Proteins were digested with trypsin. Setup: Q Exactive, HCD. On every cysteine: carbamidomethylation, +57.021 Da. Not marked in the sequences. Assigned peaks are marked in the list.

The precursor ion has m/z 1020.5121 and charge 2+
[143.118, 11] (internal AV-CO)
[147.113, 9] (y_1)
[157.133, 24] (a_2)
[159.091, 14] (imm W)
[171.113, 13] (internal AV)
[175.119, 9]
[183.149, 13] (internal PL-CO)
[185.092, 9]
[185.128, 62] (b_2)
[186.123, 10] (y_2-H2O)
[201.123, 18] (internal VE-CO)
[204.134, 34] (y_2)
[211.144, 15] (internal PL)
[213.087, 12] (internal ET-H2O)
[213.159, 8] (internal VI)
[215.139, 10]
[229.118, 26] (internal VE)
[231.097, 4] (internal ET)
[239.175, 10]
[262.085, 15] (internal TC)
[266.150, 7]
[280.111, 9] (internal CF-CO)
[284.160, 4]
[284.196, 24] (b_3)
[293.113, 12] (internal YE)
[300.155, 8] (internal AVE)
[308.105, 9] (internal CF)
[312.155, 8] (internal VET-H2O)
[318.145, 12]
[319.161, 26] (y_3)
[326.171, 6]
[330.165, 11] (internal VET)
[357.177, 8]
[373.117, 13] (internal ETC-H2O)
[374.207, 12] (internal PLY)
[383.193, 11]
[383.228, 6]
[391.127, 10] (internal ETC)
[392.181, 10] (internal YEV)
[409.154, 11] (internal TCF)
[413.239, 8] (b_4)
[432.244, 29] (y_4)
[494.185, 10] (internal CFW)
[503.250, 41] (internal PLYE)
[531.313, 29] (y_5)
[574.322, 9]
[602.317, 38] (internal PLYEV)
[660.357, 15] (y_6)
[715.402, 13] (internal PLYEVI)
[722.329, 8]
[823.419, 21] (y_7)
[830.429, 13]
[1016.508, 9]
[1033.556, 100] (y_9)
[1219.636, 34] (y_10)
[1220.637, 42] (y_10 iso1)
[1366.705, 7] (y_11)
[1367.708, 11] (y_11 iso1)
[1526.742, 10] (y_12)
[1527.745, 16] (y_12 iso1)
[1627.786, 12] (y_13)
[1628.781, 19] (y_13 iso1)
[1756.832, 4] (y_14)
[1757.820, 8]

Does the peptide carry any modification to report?
No, none.

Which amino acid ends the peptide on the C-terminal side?
Lysine (K)

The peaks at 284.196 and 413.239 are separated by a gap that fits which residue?
They sit 129.043 apart, and that matches glutamate (E) (residue mass 129.043).

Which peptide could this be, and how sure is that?
LAVETCFWPLYEVIDGK
Estimated confidence: secure, 99%